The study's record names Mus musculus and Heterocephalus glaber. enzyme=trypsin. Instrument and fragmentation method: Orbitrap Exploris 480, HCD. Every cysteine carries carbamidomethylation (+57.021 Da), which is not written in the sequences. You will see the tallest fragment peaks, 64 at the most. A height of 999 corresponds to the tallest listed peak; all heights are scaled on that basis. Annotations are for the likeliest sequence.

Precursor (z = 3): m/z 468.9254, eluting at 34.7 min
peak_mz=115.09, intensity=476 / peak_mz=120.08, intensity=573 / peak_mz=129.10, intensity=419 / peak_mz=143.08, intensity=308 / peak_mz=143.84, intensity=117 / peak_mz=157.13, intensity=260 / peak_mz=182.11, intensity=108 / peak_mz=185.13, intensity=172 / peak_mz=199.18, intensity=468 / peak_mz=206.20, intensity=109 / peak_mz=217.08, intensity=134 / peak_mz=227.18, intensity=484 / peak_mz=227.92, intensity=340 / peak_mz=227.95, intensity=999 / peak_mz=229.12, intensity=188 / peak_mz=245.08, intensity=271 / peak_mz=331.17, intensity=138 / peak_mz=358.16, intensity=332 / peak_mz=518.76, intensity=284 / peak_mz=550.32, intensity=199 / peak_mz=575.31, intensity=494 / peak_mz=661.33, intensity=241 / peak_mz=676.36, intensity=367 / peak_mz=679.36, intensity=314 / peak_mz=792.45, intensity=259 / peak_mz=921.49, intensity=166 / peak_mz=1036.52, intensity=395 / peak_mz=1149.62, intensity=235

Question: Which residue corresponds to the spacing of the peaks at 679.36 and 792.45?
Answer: The peaks are 113.09 apart, matching leucine or isoleucine (L/I) with residue mass 113.08.

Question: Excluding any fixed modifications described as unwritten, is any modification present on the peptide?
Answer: Negative.

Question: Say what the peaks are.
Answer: {"y5": 550.32, "y6 +E": 679.36, "y7 +I": 792.45, "y8 +E": 921.49, "y9 +D": 1036.52, "y9^2+": 518.76, "y10 +L": 1149.62, "y10^2+": 575.31, "b2 +AA": 143.08, "a2": 115.09, "internal LDE": 358.16}

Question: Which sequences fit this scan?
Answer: AAILDEIETSKKS [0.99]

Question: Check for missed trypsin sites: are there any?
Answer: Yes, 2: after K11 and K12.

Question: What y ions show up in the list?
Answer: y5, y6, y7, y8, y9 and y10.

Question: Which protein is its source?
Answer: Large ribosomal subunit protein bL19m (MRPL19, A0A0P6JEQ3, Heterocephalus glaber), residues 284 to 296 (not unique: other genes encoding it, 1).